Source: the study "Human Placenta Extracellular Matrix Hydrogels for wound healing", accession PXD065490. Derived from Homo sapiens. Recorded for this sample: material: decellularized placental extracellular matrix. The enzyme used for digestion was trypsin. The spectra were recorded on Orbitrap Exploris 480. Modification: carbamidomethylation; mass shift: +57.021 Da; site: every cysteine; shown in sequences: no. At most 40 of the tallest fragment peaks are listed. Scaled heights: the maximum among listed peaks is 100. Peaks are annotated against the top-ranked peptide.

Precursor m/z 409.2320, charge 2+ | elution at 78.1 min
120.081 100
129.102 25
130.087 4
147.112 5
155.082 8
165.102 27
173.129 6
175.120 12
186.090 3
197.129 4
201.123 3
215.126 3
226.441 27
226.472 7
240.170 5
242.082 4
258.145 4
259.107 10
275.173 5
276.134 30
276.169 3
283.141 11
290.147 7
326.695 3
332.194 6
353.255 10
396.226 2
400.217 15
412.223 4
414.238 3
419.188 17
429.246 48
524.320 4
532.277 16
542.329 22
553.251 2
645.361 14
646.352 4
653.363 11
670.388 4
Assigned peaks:
| m/z | ion |
|---|---|
| 147.112 | y1 |
| 275.173 | y2 |
| 332.194 | y3 |
| 429.246 | y4 |
| 215.126 | y4++ |
| 542.329 | y5 |
| 670.388 | y6 |
| 276.134 | b2 |
| 129.102 | y1-H2O |
| 130.087 | y1-NH3 |
| 258.145 | y2-NH3 |
| 412.223 | y4-NH3 |
| 653.363 | y6-NH3 |
| 259.107 | b2-NH3 |
| 155.082 | internal PG |
| 283.141 | internal PGQ |
| 396.226 | internal QLPG |
| 120.081 | imm. F |
Rank 1: FQLPGQK
Probability: 99%
Precursor error: +0.1 ppm; Bond coverage: 6 of 6; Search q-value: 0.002; Protein: Pregnancy-specific beta-1-glycoprotein 1 (PSG1, P11464); Location: 372-378; Organism: Homo sapiens; Neutral mass: 816.449 Da